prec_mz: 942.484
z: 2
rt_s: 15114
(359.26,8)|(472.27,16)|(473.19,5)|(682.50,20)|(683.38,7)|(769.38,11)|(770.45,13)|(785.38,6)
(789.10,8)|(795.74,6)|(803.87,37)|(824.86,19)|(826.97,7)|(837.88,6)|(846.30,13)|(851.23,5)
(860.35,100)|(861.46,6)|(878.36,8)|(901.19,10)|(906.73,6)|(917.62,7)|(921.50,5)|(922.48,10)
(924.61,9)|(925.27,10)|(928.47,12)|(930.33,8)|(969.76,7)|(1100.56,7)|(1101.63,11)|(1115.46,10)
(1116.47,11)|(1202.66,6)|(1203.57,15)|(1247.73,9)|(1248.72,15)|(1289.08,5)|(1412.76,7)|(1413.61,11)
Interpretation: [+229.1629]-ELPLSPAYFGEDGIF [0.85]
Theoretical neutral mass: 1882.9556 Da | Intensity explained: 21% | Cleavages seen: 6 of 14 | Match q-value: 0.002 | Source protein: Pre-B-cell leukemia transcription factor-interacting protein 1 (Pbxip1, A2VD12) | Location: 626-640 | Species: Rattus norvegicus | Neutral mass: 1882.953 Da | Cleavage: one end was not made by the enzyme | Residues whose order the peaks leave open: P3-L4, P6-Y8, G10-F15
Explained peaks:
- b1, 359.26
- b2, 472.27
- b2 isotope, 473.19
- b4, 682.50
- b4 isotope, 683.38
- b5, 769.38
- b8, 1100.56
- y10, 1115.46
- y11, 1202.66
- b9, 1247.73
- y13, 1412.76

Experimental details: The sample was prepared from Rattus norvegicus. Experimental condition: strain: Han Wistar (RjHan:WI); time: 12 weeks on diet; diet: CDAA and CSAA animals mixed in one TMT plex. For digestion, trypsin was used. Acquisition: CID on Orbitrap Fusion Lumos. Expect fragment mass errors of up to 0.5 m/z.